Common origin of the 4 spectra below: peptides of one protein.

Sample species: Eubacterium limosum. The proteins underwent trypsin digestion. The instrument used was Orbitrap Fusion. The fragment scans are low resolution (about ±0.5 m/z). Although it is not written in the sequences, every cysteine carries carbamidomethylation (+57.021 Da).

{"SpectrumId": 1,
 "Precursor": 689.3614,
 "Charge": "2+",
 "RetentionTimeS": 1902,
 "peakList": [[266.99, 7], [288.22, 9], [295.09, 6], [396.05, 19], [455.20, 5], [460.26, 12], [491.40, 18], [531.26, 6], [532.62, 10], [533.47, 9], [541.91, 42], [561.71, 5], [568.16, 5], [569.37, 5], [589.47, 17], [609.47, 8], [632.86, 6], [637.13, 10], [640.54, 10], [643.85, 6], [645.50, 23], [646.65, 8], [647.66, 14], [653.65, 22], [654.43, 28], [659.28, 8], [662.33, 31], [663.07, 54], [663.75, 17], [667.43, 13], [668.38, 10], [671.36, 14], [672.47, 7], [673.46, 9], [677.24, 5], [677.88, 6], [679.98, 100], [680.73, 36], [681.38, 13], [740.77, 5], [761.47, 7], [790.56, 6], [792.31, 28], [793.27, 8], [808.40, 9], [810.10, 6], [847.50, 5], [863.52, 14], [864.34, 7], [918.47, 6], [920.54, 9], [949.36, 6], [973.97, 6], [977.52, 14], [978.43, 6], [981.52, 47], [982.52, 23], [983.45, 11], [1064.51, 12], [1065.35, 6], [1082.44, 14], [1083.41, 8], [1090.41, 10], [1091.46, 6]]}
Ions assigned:
- 679.98: parent-H2O++
- 792.31: y7
- 645.50: y6
- 589.47: y11++
- 863.52: y8
- 977.52: y9
- 460.26: y4
- 1064.51: y10
- 1090.41: b11
- 288.22: y2
- 793.27: y7 iso1
- 646.65: y6 iso1
- 864.34: y8 iso1
- 1065.35: y10 iso1
- 531.26: y5
- 978.43: y9 iso1
- 632.86: y12++
- 918.47: b9
- 1091.46: b11 iso1
- 847.50: b8
- 569.37: b6-NH3
Putative peptide: LSLSNAFNAGDLR (high, 99%)

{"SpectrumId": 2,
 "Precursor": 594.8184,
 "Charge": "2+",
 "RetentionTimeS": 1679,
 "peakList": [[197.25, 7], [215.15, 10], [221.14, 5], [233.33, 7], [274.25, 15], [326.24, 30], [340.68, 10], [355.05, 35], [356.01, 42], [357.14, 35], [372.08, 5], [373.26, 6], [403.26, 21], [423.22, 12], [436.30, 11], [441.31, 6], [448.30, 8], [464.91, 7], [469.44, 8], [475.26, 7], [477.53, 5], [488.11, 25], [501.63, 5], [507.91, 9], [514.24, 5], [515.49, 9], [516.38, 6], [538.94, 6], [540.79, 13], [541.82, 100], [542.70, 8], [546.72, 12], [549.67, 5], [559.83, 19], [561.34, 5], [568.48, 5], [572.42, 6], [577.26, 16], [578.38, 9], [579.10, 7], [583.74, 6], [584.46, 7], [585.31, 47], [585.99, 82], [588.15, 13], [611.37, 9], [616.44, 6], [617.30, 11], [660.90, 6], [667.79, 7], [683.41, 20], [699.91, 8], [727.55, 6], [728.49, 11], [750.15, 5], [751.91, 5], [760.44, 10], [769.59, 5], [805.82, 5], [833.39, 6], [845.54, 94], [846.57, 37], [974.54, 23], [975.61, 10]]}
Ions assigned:
- 845.54: y7
- 585.99: parent-H2O++
- 846.57: y7 iso1
- 326.24: b3-H2O
- 974.54: y8
- 403.26: y3
- 274.25: y2
- 423.22: b4-H2O
- 617.30: y5
- 215.15: b2
- 975.61: y8 iso1
- 197.25: b2-H2O
- 572.42: b5
- 441.31: b4
- 516.38: y4
Putative peptide: LTEPMTLEVR (high, 99%)

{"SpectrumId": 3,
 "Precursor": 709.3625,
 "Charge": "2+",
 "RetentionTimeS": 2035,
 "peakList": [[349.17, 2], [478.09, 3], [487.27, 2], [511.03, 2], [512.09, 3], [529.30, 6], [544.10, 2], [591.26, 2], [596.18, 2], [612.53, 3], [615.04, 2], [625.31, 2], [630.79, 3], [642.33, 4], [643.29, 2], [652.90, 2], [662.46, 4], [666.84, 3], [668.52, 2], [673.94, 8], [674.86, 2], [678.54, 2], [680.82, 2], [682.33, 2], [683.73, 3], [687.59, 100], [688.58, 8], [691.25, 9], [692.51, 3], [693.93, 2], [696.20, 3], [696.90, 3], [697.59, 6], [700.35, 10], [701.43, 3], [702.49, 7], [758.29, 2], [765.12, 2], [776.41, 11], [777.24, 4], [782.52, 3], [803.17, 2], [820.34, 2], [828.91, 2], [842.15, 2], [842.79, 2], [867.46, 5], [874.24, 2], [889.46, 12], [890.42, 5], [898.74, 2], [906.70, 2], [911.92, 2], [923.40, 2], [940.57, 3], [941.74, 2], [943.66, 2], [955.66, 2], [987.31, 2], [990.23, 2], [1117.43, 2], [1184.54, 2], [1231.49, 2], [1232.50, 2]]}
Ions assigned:
- 889.46: y8
- 776.41: y7
- 700.35: parent-H2O++
- 529.30: b5
- 890.42: y8 iso1
- 777.24: y7 iso1
- 662.46: y6
- 642.33: b6
- 940.57: b9
- 625.31: b6-NH3
- 591.26: y5
- 349.17: y3
- 941.74: b9 iso1
Putative peptide: SVDNLINAIEDSK (high, 99%)

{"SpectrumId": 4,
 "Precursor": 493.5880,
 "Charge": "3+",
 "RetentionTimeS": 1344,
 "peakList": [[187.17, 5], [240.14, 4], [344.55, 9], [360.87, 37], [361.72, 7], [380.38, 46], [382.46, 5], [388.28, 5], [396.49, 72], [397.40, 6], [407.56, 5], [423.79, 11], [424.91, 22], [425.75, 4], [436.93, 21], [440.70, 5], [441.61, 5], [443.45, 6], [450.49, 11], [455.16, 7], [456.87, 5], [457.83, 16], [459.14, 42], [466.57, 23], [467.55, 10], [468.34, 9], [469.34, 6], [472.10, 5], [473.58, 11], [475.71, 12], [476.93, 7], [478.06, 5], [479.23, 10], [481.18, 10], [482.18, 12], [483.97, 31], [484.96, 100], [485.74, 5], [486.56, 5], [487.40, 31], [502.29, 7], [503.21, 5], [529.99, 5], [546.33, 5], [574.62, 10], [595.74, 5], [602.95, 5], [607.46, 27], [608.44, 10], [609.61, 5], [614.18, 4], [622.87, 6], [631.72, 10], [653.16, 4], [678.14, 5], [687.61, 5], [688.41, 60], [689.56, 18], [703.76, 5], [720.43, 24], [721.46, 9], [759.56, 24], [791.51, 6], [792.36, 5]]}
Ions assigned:
- 396.49: b7++
- 688.41: y7
- 380.38: y8++
- 360.87: b6++
- 607.46: b5
- 759.56: y8
- 720.43: b6
- 424.91: b8++
- 436.93: y9++
- 689.56: y7 iso1
- 608.44: b5 iso1
- 721.46: b6 iso1
- 502.29: y5
- 791.51: b7
- 486.56: y10++
- 388.28: y4
Putative peptide: KTDYVLAGENPGSK (high, 99%)

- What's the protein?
  DNA ligase (ligA, A0ABT5UTA0).

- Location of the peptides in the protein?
  LSLSNAFNAGDLR (84-96), LTEPMTLEVR (160-169), SVDNLINAIEDSK (490-502), KTDYVLAGENPGSK (629-642).

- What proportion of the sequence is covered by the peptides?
  Covered residues: 50/666 (8%).